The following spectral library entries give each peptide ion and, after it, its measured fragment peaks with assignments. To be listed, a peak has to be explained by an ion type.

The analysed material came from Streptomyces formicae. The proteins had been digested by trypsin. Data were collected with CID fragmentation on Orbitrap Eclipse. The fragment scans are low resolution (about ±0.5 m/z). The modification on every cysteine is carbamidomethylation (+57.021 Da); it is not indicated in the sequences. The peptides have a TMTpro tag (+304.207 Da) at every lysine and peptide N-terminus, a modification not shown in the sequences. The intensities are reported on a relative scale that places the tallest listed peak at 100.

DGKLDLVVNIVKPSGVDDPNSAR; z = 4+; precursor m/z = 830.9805
m/z = 420.27, intensity = 7, ion = b1
m/z = 544.28, intensity = 100, ion = y5
m/z = 545.23, intensity = 28, ion = y5 isotope
m/z = 569.33, intensity = 32, ion = b5++
m/z = 625.86, intensity = 10, ion = b6++
m/z = 659.26, intensity = 21, ion = y6
m/z = 660.32, intensity = 6, ion = y6 isotope
m/z = 675.46, intensity = 29, ion = b7++
m/z = 724.91, intensity = 13, ion = b8++
m/z = 736.80, intensity = 78, ion = b12+++
m/z = 773.82, intensity = 7, ion = y12++
m/z = 774.29, intensity = 9, ion = y7
m/z = 781.88, intensity = 20, ion = b9++
m/z = 838.49, intensity = 19, ion = b10++
m/z = 888.30, intensity = 44, ion = b11++ or b17+++
m/z = 926.92, intensity = 98, ion = b18+++
m/z = 968.21, intensity = 10, ion = y22+++
m/z = 986.48, intensity = 10, ion = y16++
m/z = 1092.61, intensity = 13, ion = y18++
m/z = 1104.67, intensity = 14, ion = b12++
m/z = 1114.51, intensity = 35, ion = y11
m/z = 1115.45, intensity = 25, ion = y11 isotope
P(correct): 0.99

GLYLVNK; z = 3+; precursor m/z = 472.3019
m/z = 283.16, intensity = 17, ion = y2++
m/z = 332.69, intensity = 19, ion = y3++
m/z = 376.20, intensity = 33, ion = b4++
m/z = 425.76, intensity = 100, ion = b5++
m/z = 451.28, intensity = 27, ion = y1
m/z = 452.17, intensity = 5, ion = y1 isotope
m/z = 547.30, intensity = 3, ion = y2-H2O
m/z = 548.30, intensity = 10, ion = y2-NH3
m/z = 565.35, intensity = 77, ion = y2
m/z = 566.35, intensity = 14, ion = y2 isotope
m/z = 638.38, intensity = 15, ion = b3
m/z = 639.40, intensity = 3, ion = b3 isotope
m/z = 664.39, intensity = 4, ion = y3
m/z = 751.50, intensity = 50, ion = b4
m/z = 752.43, intensity = 12, ion = b4 isotope
m/z = 850.53, intensity = 11, ion = b5
m/z = 851.48, intensity = 3, ion = b5 isotope
P(correct): 0.98

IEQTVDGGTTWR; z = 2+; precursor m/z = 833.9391
m/z = 390.24, intensity = 6, ion = a1
m/z = 418.33, intensity = 14, ion = b1
m/z = 547.39, intensity = 12, ion = b2
m/z = 675.37, intensity = 11, ion = b3
m/z = 676.30, intensity = 4, ion = b3 isotope
m/z = 677.38, intensity = 100, ion = y6
m/z = 678.32, intensity = 9, ion = y6 isotope
m/z = 758.40, intensity = 3, ion = b4-H2O
m/z = 776.40, intensity = 6, ion = b4
m/z = 792.40, intensity = 8, ion = y7
m/z = 793.51, intensity = 2, ion = y7 isotope
m/z = 824.94, intensity = 32, ion = prec-H2O++
m/z = 857.57, intensity = 2, ion = b5-H2O
m/z = 875.54, intensity = 6, ion = b5
m/z = 891.47, intensity = 5, ion = y8
m/z = 990.52, intensity = 97, ion = b6
m/z = 991.47, intensity = 7, ion = b6 isotope
m/z = 992.49, intensity = 10, ion = y9
m/z = 1103.50, intensity = 5, ion = y10-NH3
m/z = 1120.52, intensity = 14, ion = y10
m/z = 1121.58, intensity = 3, ion = y10 isotope
m/z = 1205.59, intensity = 4, ion = b9
m/z = 1231.59, intensity = 4, ion = y11-H2O
m/z = 1249.56, intensity = 35, ion = y11
m/z = 1250.70, intensity = 6, ion = y11 isotope
m/z = 1306.67, intensity = 3, ion = b10
m/z = 1474.71, intensity = 2, ion = b11-H2O
m/z = 1492.71, intensity = 5, ion = b11
m/z = 1493.71, intensity = 4, ion = b11 isotope
P(correct): 0.99